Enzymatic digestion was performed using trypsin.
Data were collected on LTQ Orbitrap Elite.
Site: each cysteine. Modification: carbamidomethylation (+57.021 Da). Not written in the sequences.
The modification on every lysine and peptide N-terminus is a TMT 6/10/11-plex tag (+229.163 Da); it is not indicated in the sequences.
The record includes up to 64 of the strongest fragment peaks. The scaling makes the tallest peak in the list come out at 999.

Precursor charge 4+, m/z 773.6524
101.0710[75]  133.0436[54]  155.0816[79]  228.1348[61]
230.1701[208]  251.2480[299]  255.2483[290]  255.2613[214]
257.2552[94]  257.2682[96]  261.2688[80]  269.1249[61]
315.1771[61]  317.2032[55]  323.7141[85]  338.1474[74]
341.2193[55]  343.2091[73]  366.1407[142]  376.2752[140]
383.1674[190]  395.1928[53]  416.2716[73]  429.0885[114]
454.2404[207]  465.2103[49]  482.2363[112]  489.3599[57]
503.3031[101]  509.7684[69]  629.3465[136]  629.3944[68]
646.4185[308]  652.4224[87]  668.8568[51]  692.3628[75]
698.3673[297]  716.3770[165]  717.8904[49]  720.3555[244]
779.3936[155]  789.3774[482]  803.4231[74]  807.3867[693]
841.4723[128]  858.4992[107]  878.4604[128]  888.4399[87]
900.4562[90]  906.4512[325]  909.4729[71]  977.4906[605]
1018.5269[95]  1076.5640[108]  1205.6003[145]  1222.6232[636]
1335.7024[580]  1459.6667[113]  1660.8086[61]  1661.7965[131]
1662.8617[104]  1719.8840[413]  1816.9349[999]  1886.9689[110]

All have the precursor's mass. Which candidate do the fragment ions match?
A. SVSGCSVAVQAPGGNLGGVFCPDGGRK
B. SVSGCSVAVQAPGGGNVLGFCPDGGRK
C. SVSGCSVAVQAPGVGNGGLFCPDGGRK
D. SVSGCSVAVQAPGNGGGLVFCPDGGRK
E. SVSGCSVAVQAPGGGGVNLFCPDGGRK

B = SVSGCSVAVQAPGGGNVLGFCPDGGRK. b and y ions matched in the spectrum: 18 for A, 21 for B, 18 for C, 18 for D and 18 for E.

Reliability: very high
Ion assignments: 101.0710 = imm(Q), 133.0436 = imm(C(cam)), 155.0816 = internal-PG, 228.1348 = internal-VQ, 230.1701 = whole tag, 269.1249 = internal-PGGG, 317.2032 = b1, 323.7141 = y4^2, 376.2752 = y1, 383.1674 = internal-PGGGN, 416.2716 = b2, 482.2363 = internal-PGGGNV, 503.3031 = b3, 509.7684 = y7^2, 629.3944 = y4-NH3, 646.4185 = y4, 692.3628 = a5, 717.8904 = y11^2, 720.3555 = b5, 779.3936 = a6, 789.3774 = b6-H2O, 803.4231 = y13^2, 807.3867 = b6, 841.4723 = y6-NH3, 858.4992 = y6, 878.4604 = a7, 888.4399 = b7-H2O, 900.4562 = y16-NH3^2, 906.4512 = b7, 977.4906 = b8, 1018.5269 = y7, 1076.5640 = b9, 1205.6003 = y9-NH3, 1222.6232 = y9, 1335.7024 = y10, 1662.8617 = y14, 1719.8840 = y15, 1816.9349 = y16